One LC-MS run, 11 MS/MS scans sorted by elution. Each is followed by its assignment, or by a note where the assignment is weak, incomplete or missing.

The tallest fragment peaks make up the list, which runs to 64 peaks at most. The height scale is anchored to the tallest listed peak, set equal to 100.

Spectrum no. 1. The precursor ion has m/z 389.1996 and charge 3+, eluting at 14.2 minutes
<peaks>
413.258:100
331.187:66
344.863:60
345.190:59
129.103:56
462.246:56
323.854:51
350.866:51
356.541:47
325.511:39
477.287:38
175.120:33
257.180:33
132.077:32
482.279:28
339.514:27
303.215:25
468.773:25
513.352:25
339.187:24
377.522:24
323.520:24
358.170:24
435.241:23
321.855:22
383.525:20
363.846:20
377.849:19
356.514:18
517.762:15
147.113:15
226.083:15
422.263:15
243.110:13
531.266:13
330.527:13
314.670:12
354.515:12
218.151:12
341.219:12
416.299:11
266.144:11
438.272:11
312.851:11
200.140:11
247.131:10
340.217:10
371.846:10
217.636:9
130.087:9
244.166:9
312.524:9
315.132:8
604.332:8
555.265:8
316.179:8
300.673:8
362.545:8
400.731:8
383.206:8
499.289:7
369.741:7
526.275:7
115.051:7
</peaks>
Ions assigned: 175.12 -> y1 +R, 303.22 -> y2 +K, 416.30 -> y3 +I, 513.35 -> y4 +P, 257.18 -> y4²⁺, 462.25 -> y7²⁺ +SRS(ph), 526.28 -> y8²⁺ +Q, 243.11 -> b2 +NQ, 200.14 -> y3-NH3²⁺, 369.74 -> y6-H3PO4²⁺, 413.26 -> y7-H3PO4²⁺, 477.29 -> y8-H3PO4²⁺, 517.76 -> y8-NH3²⁺, 226.08 -> b2-NH3, 555.27 -> b5-H3PO4, 383.21 -> b7-H3PO4²⁺, 356.54 -> prec-H3PO4³⁺, 383.53 -> prec-NH3³⁺
Candidate: NQSRS(ph)PIKR
Conf.: 95%
Calculated monoisotopic mass: 1164.5765 Da; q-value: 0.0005; Neutral mass: 1164.577 Da; Residues whose order the peaks leave open: S3-S5

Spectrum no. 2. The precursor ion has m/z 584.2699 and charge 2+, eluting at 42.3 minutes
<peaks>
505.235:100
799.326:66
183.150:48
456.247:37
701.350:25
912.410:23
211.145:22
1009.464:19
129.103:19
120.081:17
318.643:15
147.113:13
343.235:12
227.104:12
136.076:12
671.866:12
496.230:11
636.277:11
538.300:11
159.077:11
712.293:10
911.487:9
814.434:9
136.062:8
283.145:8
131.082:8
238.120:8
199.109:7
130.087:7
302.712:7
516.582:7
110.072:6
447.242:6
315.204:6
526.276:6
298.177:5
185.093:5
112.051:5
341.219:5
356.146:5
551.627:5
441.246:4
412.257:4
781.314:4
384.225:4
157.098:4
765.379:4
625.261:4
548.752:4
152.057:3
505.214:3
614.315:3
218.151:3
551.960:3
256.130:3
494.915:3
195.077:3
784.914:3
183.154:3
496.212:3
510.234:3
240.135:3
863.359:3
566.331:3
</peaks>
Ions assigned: 147.11 -> y1 +K, 343.24 -> y3 +PV, 510.23 -> y4 +S(ph), 625.26 -> y5 +D, 712.29 -> y6 +S, 799.33 -> y7 +S, 912.41 -> y8 +L, 1009.46 -> y9 +P, 505.24 -> y9²⁺, 548.75 -> y10²⁺ +S, 159.08 -> b2 +AS, 256.13 -> b3 +P, 456.25 -> b5 +LS, 129.10 -> y1-H2O, 130.09 -> y1-NH3, 412.26 -> y4-H3PO4, 614.32 -> y6-H3PO4, 701.35 -> y7-H3PO4, 781.31 -> y7-H2O, 814.43 -> y8-H3PO4, 911.49 -> y9-H3PO4, 496.23 -> y9-H2O²⁺, 238.12 -> b3-H2O, 131.08 -> a2, 157.10 -> int. SP-CO, 183.15 -> int. PL-CO, 185.09 -> int. SP, 211.15 -> int. PL, 298.18 -> int. SPL
Candidate: ASPLSSDS(ph)PVK
Conf.: 99%
Calculated monoisotopic mass: 1166.5220 Da; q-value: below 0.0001; Neutral mass: 1166.525 Da; Residues whose order the peaks leave open: P9-V10

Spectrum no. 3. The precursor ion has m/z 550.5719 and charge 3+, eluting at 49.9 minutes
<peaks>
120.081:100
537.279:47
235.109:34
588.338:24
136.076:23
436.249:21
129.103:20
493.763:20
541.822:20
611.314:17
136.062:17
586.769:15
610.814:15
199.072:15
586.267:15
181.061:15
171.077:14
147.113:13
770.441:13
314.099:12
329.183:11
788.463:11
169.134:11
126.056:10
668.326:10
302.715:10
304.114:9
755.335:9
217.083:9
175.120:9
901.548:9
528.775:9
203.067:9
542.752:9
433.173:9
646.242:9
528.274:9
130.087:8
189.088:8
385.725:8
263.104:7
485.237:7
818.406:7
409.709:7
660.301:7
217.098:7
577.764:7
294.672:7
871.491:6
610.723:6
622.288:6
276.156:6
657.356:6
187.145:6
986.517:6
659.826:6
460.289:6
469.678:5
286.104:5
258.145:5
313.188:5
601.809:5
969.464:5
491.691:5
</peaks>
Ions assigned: 147.11 -> y1 +K, 276.16 -> y2 +E, 588.34 -> y5 +PSK, 294.67 -> y5²⁺, 755.34 -> y6 +S(ph), 969.46 -> y8 +TL, 485.24 -> y8²⁺, 542.75 -> y9²⁺ +D, 586.27 -> y10²⁺ +S, 217.08 -> b2 +ES, 129.10 -> y1-H2O, 130.09 -> y1-NH3, 258.15 -> y2-H2O, 657.36 -> y6-H3PO4, 329.18 -> y6-H3PO4²⁺, 770.44 -> y7-H3PO4, 385.73 -> y7-H3PO4²⁺, 871.49 -> y8-H3PO4, 436.25 -> y8-H3PO4²⁺, 986.52 -> y9-H3PO4, 493.76 -> y9-H3PO4²⁺, 537.28 -> y10-H3PO4²⁺, 610.81 -> y11-H3PO4²⁺, 668.33 -> y12-H3PO4²⁺, 199.07 -> b2-H2O, 314.10 -> b3-H2O, 189.09 -> a2, 304.11 -> a3, 203.07 -> int. SD, 217.10 -> int. FS-H2O, 235.11 -> int. FS, 263.10 -> int. DF, 313.19 -> int. PSK, 120.08 -> F immonium, 586.77 -> y10²⁺ iso1, 611.31 -> y11-H3PO4²⁺ iso1
Candidate: ESDFSDTLS(ph)PSKEK
Conf.: 99%
Calculated monoisotopic mass: 1648.6869 Da; Neutral mass: 1648.694 Da; Residues whose order the peaks leave open: E1-S2, D3-F4, T7-L8, P10-K12

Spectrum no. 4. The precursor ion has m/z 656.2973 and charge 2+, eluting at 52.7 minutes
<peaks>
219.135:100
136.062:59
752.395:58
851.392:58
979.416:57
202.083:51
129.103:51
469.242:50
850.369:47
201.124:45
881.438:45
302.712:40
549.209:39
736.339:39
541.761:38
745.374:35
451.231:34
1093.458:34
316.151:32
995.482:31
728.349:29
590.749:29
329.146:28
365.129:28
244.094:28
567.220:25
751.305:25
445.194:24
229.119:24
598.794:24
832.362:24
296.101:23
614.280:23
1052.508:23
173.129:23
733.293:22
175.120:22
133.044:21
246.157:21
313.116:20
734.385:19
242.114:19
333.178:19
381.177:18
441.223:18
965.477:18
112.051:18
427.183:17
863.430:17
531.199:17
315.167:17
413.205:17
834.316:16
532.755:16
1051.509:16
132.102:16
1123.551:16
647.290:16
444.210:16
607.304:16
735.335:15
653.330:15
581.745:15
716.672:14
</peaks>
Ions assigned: 132.10 -> y1 +I, 219.14 -> y2 +S, 333.18 -> y3 +N, 745.37 -> y7, 296.10 -> b2 +KS(ph), 567.22 -> b5 +PSS, 751.31 -> b7 +PS, 850.37 -> b8 +V, 979.42 -> b9 +E, 1093.46 -> b10 +N, 590.75 -> b11²⁺ +S, 201.12 -> y2-H2O, 315.17 -> y3-H2O, 316.15 -> y3-NH3, 444.21 -> y4-H2O, 445.19 -> y4-NH3, 728.35 -> y7-NH3, 469.24 -> b5-H3PO4, 549.21 -> b5-H2O, 653.33 -> b7-H3PO4, 733.29 -> b7-H2O, 752.40 -> b8-H3PO4, 832.36 -> b8-H2O, 881.44 -> b9-H3PO4, 441.22 -> b9-H3PO4²⁺, 995.48 -> b10-H3PO4, 541.76 -> b11-H3PO4²⁺, 581.75 -> b11-H2O²⁺, 607.30 -> prec-H3PO4²⁺, 647.29 -> prec-H2O²⁺, 202.08 -> int. NS, 229.12 -> int. VE, 244.09 -> int. EN, 413.21 -> int. PSVE, 614.28 -> int. PSVENS
Candidate: KS(ph)PSSPSVENSI
Conf.: 90%
Calculated monoisotopic mass: 1310.5755 Da; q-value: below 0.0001; Neutral mass: 1310.580 Da; Residues whose order the peaks leave open: K1-S2, P3-S5, P6-S7

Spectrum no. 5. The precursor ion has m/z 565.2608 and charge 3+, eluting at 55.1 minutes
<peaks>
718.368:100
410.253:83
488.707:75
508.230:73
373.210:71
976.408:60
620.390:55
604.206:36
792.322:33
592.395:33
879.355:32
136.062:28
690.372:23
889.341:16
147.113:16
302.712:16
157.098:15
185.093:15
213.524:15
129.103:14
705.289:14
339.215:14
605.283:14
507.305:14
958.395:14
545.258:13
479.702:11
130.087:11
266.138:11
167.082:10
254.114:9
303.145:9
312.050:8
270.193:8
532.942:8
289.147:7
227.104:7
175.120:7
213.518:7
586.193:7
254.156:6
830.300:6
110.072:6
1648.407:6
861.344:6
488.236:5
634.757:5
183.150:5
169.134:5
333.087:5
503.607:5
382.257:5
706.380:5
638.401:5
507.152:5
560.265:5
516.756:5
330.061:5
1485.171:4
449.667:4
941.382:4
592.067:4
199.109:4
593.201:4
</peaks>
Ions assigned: 147.11 -> y1 +K, 373.21 -> y3 +PE, 488.24 -> y4 +D, 545.26 -> y5 +G, 705.29 -> y6 +C(cam), 792.32 -> y7 +S, 879.36 -> y8 +S, 976.41 -> y9 +P, 488.71 -> y9²⁺, 270.19 -> b2 +RL, 508.23 -> b4 +S(ph)A, 605.28 -> b5 +P, 303.15 -> b5²⁺, 718.37 -> b6 +L, 129.10 -> y1-H2O, 130.09 -> y1-NH3, 861.34 -> y8-H2O, 958.40 -> y9-H2O, 479.70 -> y9-H2O²⁺, 339.22 -> b3-H3PO4, 410.25 -> b4-H3PO4, 507.31 -> b5-H3PO4, 254.16 -> b5-H3PO4²⁺, 620.39 -> b6-H3PO4, 690.37 -> a6, 157.10 -> int. PS-CO, 167.08 -> int. PS-H2O, 185.09 -> int. PS, 199.11 -> int. PE-CO, 227.10 -> int. PE, 333.09 -> int. C(cam)GD, 604.21 -> int. PSSC(cam)GD
Candidate: RLS(ph)APLPSSC(cam)GDPEK
Conf.: 99%
Calculated monoisotopic mass: 1692.7542 Da; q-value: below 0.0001; Neutral mass: 1692.761 Da; Residues whose order the peaks leave open: R1-L2, S3-A4, P13-E14

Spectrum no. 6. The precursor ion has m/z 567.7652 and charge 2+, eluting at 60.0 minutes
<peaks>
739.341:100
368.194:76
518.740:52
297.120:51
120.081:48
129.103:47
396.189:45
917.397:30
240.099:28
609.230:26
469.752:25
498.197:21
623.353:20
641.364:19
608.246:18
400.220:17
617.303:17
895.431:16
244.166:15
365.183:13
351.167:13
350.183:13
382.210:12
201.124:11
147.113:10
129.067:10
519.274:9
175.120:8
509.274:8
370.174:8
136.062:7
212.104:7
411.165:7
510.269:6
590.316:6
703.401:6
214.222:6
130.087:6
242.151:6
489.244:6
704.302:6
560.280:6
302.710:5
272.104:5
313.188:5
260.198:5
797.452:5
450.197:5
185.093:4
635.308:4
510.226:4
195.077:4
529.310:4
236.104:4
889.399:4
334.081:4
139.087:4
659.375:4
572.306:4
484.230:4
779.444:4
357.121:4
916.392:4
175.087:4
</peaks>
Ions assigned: 147.11 -> y1 +K, 244.17 -> y2 +P, 411.17 -> y3 +S(ph), 498.20 -> y4 +S, 739.34 -> y6 +LQ, 370.17 -> y6²⁺, 895.43 -> y8 +GV, 240.10 -> b2 +(pyro)-QQ, 297.12 -> b3 +G, 396.19 -> b4 +V, 509.27 -> b5 +L, 129.10 -> y1-H2O, 130.09 -> y1-NH3, 313.19 -> y3-H3PO4, 400.22 -> y4-H3PO4, 608.25 -> y5-H2O, 609.23 -> y5-NH3, 641.36 -> y6-H3PO4, 797.45 -> y8-H3PO4, 212.10 -> a2, 368.19 -> a4, 242.15 -> int. LQ
Candidate: (pyro)-QQGVLQSS(ph)PK
Conf.: 99%
Calculated monoisotopic mass: 1133.5118 Da; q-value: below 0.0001; Neutral mass: 1133.516 Da; Residues whose order the peaks leave open: Q1-Q2

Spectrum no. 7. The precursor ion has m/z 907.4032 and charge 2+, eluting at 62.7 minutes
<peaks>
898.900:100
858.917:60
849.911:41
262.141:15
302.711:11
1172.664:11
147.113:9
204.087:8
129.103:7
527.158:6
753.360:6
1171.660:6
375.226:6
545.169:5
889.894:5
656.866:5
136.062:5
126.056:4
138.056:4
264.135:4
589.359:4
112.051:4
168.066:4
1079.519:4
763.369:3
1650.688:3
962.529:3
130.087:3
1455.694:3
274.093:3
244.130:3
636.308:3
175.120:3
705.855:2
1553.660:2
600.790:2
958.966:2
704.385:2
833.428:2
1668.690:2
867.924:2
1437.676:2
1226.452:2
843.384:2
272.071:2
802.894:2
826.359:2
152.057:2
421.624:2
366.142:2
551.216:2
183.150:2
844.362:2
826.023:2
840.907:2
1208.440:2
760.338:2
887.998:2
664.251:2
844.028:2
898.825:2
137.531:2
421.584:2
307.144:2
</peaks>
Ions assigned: 147.11 -> y1 +K, 262.14 -> y2 +D, 375.23 -> y3 +I, 589.36 -> y5 +TL, 704.39 -> y6 +D, 833.43 -> y7 +E, 1171.66 -> y10 +PIK, 129.10 -> y1-H2O, 130.09 -> y1-NH3, 244.13 -> y2-H2O, 272.07 -> b2-H2O, 545.17 -> b5-H3PO4
Candidate: EC(cam)DGT(ph)PIKEDTLIDK
Conf.: 99%
Calculated monoisotopic mass: 1812.7853 Da; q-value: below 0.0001; Neutral mass: 1812.792 Da; Residues whose order the peaks leave open: E1-T5, P6-K8, T11-L12

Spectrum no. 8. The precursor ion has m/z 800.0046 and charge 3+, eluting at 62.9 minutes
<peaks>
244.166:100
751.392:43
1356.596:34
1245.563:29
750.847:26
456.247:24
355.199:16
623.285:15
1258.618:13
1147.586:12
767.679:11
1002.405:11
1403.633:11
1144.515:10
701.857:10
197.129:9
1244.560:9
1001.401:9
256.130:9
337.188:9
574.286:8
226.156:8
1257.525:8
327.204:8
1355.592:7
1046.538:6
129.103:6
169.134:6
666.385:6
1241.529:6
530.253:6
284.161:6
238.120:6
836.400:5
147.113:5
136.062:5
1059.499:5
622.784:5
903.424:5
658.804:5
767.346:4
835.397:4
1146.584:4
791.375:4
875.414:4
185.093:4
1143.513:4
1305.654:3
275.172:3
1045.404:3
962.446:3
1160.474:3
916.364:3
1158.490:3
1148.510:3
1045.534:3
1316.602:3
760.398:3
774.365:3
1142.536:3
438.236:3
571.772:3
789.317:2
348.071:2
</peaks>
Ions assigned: 147.11 -> y1 +K, 275.17 -> y2 +Q, 574.29 -> y5 +PSD, 774.37 -> y7 +AE, 875.41 -> y8 +T, 962.45 -> y9 +S, 1059.50 -> y10 +P, 530.25 -> y10²⁺, 916.36 -> b7, 1045.40 -> b8 +E, 1158.49 -> b9 +L, 129.10 -> y1-H2O, 1142.54 -> y11-H3PO4, 571.77 -> y11-H3PO4²⁺, 1241.53 -> b10-H3PO4, 767.35 -> prec-H3PO4³⁺, 767.68 -> prec-H3PO4³⁺ iso1
Candidate: MEFHDQQELT(ph)PSTAEPSDQK
Conf.: 90%
Calculated monoisotopic mass: 2396.9832 Da; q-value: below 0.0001; Neutral mass: 2396.992 Da; Residues whose order the peaks leave open: M1-Q7, A14-E15, P16-D18

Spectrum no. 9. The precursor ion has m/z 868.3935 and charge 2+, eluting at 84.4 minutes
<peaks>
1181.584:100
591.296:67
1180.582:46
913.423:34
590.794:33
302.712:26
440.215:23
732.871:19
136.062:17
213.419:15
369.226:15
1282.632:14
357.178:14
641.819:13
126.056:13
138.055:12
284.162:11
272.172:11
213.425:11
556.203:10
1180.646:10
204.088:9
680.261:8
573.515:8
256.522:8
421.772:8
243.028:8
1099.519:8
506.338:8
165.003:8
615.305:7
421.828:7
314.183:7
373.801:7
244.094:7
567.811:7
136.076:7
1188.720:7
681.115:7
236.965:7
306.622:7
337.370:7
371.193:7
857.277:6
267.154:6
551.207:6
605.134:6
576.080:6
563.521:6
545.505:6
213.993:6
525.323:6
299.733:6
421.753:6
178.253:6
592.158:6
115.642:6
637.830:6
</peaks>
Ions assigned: 272.17 -> y2 +PR, 369.23 -> y3 +P, 913.42 -> y9, 1180.58 -> y12 +PGI, 590.79 -> y12²⁺, 556.20 -> b5, 732.87 -> y15-NH3²⁺, 244.09 -> b3-H3PO4, 357.18 -> b4-H3PO4
Candidate: S(ph)SSLTPGIGGPDSMPPR
Conf.: 40%
Other possibilities: SSS(ph)LTPGIGGPDSMPPR (prob. 20%); SSSLT(ph)PGIGGPDSMPPR (prob. 15%); SS(ph)SLTPGIGGPDSMPPR (prob. 15%)
The fragments leave the site open.
Neutral mass: 1734.772 Da

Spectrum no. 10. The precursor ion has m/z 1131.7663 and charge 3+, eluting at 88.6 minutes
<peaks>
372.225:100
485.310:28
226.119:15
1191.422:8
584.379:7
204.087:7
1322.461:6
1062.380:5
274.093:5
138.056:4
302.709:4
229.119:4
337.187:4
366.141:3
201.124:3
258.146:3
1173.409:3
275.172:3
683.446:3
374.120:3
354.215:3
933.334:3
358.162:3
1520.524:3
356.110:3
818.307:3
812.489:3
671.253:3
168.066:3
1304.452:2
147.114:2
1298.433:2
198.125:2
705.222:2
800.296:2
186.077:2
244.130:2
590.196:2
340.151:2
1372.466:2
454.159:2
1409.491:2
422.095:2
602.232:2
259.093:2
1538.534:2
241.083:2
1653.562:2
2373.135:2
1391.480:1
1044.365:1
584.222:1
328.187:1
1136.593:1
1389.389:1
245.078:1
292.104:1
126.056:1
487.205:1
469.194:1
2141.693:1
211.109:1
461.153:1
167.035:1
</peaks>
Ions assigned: 147.11 -> y1 +K, 275.17 -> y2 +Q, 372.23 -> y3 +P, 485.31 -> y4 +I, 584.38 -> y5 +V, 683.45 -> y6 +V, 812.49 -> y7 +E, 229.12 -> b2 +EV, 358.16 -> b3 +E, 487.21 -> b4 +E, 602.23 -> b5 +D, 818.31 -> b7 +SE, 933.33 -> b8 +D, 1062.38 -> b9 +E, 1191.42 -> b10 +E, 1322.46 -> b11 +M, 1409.49 -> b12 +S, 1538.53 -> b13 +E, 1653.56 -> b14 +D, 2141.69 -> b18, 258.15 -> y2-NH3, 354.22 -> y3-H2O, 211.11 -> b2-H2O, 340.15 -> b3-H2O, 469.19 -> b4-H2O, 584.22 -> b5-H2O, 671.25 -> b6-H2O, 800.30 -> b7-H2O, 1044.37 -> b9-H2O, 1173.41 -> b10-H2O, 1304.45 -> b11-H2O, 1391.48 -> b12-H2O, 1520.52 -> b13-H2O, 201.12 -> a2, 198.13 -> int. PQ-CO, 226.12 -> int. PQ, 241.08 -> int. EE-H2O, 245.08 -> int. ED, 259.09 -> int. EE, 328.19 -> int. EVV, 356.11 -> int. EED-H2O, 374.12 -> int. EED, 461.15 -> int. EEDS
Candidate: EVEEDSEDEEMSEDEEDDSS(ph)GEEVVIPQK
Conf.: 55%
Other possibilities: EVEEDSEDEEMSEDEEDDS(ph)SGEEVVIPQK (prob. 40%)
The fragments leave the site open.
Neutral mass: 3392.277 Da

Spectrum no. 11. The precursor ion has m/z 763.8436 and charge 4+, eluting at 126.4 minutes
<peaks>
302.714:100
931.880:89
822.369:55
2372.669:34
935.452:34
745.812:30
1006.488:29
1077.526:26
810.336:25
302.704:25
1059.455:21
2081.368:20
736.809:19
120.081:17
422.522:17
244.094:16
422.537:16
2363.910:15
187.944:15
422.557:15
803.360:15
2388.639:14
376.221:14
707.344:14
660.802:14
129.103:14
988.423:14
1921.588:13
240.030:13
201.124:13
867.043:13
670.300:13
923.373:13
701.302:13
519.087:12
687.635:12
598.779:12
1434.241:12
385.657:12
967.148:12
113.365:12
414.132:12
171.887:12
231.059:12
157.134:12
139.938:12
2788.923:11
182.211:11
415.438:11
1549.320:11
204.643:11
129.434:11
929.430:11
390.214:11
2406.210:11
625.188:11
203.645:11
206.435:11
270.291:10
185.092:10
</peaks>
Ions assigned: 376.22 -> y3 +TQK, 707.34 -> y6 +AEM, 822.37 -> y7 +D, 935.45 -> y8 +L, 1006.49 -> y9 +A, 1077.53 -> y10 +A, 745.81 -> b14²⁺, 810.34 -> b15²⁺ +E, 931.88 -> b17²⁺ +QD, 988.42 -> b18²⁺ +L, 1059.46 -> b20²⁺ +AA, 129.10 -> y1-H2O, 736.81 -> b14-H2O²⁺, 923.37 -> b17-NH3²⁺
Candidate: KSEPSS(ph)PDHGSSTIEQDLAALDAEMTQK
Conf.: 40%
Other possibilities: KS(ph)EPSSPDHGSSTIEQDLAALDAEMTQK (prob. 15%); KSEPS(ph)SPDHGSSTIEQDLAALDAEMTQK (prob. 15%); KSEPSSPDHGSS(ph)TIEQDLAALDAEMTQK (prob. 5%)
The fragments leave the site open.
Neutral mass: 3051.345 Da

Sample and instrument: Taxonomy: Homo sapiens. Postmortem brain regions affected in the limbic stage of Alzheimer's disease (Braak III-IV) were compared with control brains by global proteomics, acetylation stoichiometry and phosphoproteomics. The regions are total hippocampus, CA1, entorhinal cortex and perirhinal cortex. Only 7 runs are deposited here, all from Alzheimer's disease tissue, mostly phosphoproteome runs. Cryostat sections lysed in SDS/DTT, alkylated, ethanol precipitated; lysines chemically acetylated with NAS-d3 for global/acetylome, or Fe(III)-IMAC phosphopeptide enrichment; tryptic digestion; nanoLC C18 on Q Exactive HF-X, top20 or top15 DDA. Sample details: material: brain tissue, perirhinal cortex; clinical group: Alzheimer's disease (Braak stage III-IV); extract: Fe(III)-IMAC phosphopeptide enrichment. Proteins were proteolysed with trypsin. Fragmentation used: HCD.